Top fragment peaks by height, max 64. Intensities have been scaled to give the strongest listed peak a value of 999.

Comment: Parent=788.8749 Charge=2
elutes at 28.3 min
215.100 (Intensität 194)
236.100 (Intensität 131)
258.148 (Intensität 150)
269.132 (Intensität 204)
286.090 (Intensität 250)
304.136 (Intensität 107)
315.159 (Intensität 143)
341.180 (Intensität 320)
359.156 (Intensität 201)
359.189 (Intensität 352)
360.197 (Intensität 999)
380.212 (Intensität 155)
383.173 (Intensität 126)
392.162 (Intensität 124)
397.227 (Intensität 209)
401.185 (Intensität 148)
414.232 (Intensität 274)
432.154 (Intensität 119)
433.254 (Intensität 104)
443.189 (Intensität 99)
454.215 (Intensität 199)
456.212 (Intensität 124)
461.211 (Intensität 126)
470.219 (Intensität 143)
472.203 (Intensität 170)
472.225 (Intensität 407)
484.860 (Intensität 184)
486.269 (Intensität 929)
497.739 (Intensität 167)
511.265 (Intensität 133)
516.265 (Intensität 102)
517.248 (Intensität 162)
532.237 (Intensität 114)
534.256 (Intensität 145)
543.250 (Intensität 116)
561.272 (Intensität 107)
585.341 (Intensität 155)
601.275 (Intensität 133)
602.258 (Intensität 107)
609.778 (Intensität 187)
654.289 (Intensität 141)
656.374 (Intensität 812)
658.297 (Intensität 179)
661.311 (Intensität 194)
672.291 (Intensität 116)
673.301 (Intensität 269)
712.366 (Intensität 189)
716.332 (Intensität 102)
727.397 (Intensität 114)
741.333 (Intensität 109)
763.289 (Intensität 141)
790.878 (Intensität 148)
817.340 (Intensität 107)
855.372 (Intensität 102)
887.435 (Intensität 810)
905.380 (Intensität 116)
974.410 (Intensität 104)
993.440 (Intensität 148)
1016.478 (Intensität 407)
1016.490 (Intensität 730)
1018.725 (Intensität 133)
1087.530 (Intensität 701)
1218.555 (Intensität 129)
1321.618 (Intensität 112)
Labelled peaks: 486.269 = y6, 585.341 = y7 +V, 656.374 = y8 +A, 727.397 = y9 +A, 887.435 = y10 +C[Carbamidomethyl], 1016.478 = y11 +E, 1087.530 = y12 +A, 1218.555 = y13 +M, 609.778 = y13 2+, 258.148 = b3 +ASV, 359.189 = b4 +T, 561.272 = b6 +MA, 397.227 = y5-H2O, 601.275 = y13-NH3 2+, 341.180 = b4-H2O, 472.225 = b5-H2O, 543.250 = b6-H2O, 672.291 = b7-H2O, 974.410 = b10-H2O, 432.154 = internal-AEC[Carbamidomethyl]A
Call: ASVTMAEC[Carbamidomethyl]AAVAS[Dehydrated]GAAK
Match probability: 0.85
Close rivals: nothing close
Modified residues: carbamidomethylation on C8 and dehydration on S13; Chemical formula: C64H109N19O23S2; Monoisotopic mass: 1575.7385 Da; Precursor error: -2.1 ppm; Cleavages seen: 9 of 16; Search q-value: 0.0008; From protein: NADH-quinone oxidoreductase (nuoG, A0A0H3C8S6); Location: 666-682; Species: Caulobacter vibrioides; Order not shown by the fragments: A1-V3, A12-K17

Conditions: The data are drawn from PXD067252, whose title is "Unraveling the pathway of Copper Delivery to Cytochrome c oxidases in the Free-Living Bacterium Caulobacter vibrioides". Sampled organism(s): Caulobacter vibrioides NA1000. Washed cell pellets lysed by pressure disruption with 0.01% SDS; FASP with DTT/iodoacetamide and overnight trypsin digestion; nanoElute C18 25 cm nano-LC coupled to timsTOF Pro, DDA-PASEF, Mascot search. Conditions of this sample: strain: NA1000; material: whole cells. Protein digestion was performed with trypsin. Instrument for these spectra: timsTOF Pro.